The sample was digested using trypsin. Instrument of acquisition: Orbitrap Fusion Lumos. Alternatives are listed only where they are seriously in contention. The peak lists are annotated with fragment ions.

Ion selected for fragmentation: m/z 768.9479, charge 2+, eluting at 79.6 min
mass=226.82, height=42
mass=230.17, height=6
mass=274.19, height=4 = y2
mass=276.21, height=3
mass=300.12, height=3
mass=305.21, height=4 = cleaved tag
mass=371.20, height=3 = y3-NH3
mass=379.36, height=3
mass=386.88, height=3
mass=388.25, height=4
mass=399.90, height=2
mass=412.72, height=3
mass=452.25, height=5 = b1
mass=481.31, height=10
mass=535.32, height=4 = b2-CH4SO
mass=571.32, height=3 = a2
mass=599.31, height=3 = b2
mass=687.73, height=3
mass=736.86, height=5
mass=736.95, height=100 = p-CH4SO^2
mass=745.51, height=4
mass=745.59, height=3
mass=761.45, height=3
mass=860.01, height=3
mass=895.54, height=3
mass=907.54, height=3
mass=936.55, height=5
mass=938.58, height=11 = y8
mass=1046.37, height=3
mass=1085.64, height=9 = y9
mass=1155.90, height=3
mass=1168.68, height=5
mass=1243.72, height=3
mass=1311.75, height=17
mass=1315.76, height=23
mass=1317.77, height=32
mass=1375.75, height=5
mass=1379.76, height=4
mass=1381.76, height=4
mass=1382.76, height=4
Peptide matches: {"(tmtpro)-M(ox)FPQILVNVR": 0.90}
Chemical formula: C64[13C]7H118N16[15N]2O17S
Calculated mass: 1535.8819 Da
Precursor error: -0.4 ppm
Bonds covered: 3 of 9
Observed mass: 1535.881 Da
Order not fixed by the main ion series: P3-N8, V9-R10